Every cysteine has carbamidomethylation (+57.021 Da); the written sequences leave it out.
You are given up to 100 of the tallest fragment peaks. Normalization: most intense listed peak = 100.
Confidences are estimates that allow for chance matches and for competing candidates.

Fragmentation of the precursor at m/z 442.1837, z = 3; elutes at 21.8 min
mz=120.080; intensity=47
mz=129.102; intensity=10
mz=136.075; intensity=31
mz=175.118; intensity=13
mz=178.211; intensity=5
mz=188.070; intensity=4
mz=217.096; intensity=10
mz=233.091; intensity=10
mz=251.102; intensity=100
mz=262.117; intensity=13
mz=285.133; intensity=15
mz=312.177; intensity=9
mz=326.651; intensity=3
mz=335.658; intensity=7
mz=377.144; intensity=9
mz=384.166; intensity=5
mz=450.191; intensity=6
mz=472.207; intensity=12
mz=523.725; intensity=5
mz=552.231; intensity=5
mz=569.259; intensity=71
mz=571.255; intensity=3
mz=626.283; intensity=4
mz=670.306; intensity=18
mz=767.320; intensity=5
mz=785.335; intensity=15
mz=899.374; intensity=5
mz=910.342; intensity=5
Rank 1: DYFNDTPCHR
Certainty: 99%
Molecular formula: C56H77N17O19S
Calculated mass: 1323.5302 Da
Precursor mass error: -0.7 ppm
Bond coverage: 8 of 9
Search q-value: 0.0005
Measured neutral mass: 1323.529 Da
Order not shown by the fragments: D1-Y2
Peak identities:
m/z 120.080: imm. F
m/z 136.075: imm. Y
m/z 175.118: y1
m/z 251.102: a2
m/z 262.117: int(FN)
m/z 285.133: y4++
m/z 312.177: y2
m/z 326.651: y5-H2O++
m/z 335.658: y5++
m/z 377.144: int(FND)
m/z 384.166: y6-H2O++
m/z 450.191: y7++
m/z 472.207: y3
m/z 523.725: y8++
m/z 552.231: y4-NH3
m/z 569.259: y4
m/z 670.306: y5
m/z 767.320: y6-H2O
m/z 785.335: y6
m/z 899.374: y7

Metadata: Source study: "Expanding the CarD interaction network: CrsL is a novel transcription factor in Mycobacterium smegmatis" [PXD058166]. This sample is of Mycolicibacterium smegmatis origin. The sample: material: cells; genotype: CarD-FLAG; treatment: anhydrotetracycline induction; dose: 1 ng/mL anhydrotetracycline; time: stationary phase (24 h); medium: Middlebrook 7H9 with 0.2% glycerol and 0.05% Tween 80; extract: anti-FLAG immunoprecipitation eluate. enzyme=trypsin. Instrument = Orbitrap Fusion Lumos; fragmentation = HCD.